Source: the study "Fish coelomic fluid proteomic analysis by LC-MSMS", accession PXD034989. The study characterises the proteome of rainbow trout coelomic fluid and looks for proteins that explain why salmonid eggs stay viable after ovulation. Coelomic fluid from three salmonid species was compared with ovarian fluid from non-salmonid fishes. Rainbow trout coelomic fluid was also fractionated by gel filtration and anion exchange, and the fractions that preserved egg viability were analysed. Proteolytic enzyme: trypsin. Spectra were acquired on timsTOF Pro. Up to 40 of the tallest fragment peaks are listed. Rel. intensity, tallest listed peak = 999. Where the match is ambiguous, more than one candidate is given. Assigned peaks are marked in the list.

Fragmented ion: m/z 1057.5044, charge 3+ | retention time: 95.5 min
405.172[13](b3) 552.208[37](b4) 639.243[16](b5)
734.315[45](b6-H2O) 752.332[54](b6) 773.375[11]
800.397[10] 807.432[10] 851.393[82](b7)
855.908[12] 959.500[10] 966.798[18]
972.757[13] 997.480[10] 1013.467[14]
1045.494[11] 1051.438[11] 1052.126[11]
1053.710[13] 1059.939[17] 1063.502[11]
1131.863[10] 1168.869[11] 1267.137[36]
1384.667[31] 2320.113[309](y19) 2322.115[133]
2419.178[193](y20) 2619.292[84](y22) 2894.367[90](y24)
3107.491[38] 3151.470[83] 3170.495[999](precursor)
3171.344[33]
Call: FEQM[Oxidation]SIVPVVYNYWDQAAQIALHM[Oxidation]ER - weak